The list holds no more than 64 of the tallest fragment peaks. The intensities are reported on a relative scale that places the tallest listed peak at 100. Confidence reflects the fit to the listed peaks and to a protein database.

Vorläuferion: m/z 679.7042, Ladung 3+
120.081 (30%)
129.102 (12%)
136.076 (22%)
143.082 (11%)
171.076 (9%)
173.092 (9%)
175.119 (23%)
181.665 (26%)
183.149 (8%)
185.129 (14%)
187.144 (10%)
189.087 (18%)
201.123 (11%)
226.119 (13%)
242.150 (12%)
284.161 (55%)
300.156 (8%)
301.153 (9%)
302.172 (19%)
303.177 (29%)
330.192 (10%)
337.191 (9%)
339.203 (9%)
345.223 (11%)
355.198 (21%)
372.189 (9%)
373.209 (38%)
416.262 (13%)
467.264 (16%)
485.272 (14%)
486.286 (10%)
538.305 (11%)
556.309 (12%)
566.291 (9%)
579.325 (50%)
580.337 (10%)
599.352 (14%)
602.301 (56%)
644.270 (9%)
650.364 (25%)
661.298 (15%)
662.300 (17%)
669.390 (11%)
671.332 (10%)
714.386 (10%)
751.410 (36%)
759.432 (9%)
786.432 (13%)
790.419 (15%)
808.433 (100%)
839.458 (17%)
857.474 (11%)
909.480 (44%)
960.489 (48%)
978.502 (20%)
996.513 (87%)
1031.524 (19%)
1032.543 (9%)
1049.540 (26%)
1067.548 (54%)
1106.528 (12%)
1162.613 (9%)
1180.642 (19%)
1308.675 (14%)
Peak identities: y1 at 175.119; y3 at 303.177; y4 at 416.262; y5 at 579.325; y6 at 650.364; y7 at 751.410; y8 at 808.433; y9 at 909.480; y10 at 996.513; y11 at 1067.548; y12 at 1180.642; b2 at 189.087; b3 at 302.172; b4 at 373.209; b9 at 786.432; b10 at 857.474; y8-H2O at 790.419; y10-H2O at 978.502; y11-H2O at 1049.540; y12-H2O at 1162.613; b2-H2O at 171.076; b3-H2O at 284.161; b4-H2O at 355.198; b10-H2O at 839.458; internal AT at 173.092; internal IA at 185.129; internal GAL at 242.150; internal ATAG at 301.153; Y immonium at 136.076
Best hit: STIALATAGALASTGTAYLGAR (prob. 0.99)
Mods: none | Calculated monoisotopic mass: 2036.0902 Da | Matched intensity: 62% | Protein match: GDSL-like esterase Rv1075c (Rv1075c, O53423) | Species: Mycobacterium tuberculosis

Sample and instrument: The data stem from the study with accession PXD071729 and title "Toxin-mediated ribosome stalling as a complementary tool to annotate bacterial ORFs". Derived from Mycobacterium tuberculosis H37Rv. Protease for the digest: trypsin. Mass spectrometer used: Orbitrap Eclipse.